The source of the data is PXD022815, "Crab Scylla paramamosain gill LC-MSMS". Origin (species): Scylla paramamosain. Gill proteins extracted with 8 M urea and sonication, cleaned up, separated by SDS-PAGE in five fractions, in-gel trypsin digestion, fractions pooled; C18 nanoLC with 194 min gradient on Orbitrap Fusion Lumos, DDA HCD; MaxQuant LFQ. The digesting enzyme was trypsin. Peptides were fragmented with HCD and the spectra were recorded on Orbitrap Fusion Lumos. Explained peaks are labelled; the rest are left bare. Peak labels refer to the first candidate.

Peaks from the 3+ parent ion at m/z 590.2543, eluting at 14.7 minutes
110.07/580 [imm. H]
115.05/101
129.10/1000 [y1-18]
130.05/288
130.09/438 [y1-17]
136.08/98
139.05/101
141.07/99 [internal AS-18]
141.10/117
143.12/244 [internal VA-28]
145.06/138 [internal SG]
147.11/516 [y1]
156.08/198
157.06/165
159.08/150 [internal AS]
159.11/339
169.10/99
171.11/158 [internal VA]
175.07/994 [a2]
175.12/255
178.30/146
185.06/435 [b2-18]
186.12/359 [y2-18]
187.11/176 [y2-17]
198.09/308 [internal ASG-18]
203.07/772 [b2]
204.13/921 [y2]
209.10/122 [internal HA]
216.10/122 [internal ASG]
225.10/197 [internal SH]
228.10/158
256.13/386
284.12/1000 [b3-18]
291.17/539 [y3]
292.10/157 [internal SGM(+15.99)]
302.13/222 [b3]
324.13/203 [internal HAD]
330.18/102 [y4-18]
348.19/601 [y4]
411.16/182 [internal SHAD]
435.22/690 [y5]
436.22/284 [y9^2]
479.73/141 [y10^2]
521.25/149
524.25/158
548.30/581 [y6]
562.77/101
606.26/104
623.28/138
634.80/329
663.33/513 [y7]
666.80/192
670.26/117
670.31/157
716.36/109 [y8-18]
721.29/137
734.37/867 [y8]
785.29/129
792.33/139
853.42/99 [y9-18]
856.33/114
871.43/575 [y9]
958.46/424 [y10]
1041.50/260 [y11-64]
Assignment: DSVASGM(+15.99)M(+15.99)SHADLSGSGK, probability 0.99
Matched intensity: 78%; Cleavages seen: 12 of 17; Neutral mass: 1767.741 Da; Stretches of unproven order: D1-S2, A4-M8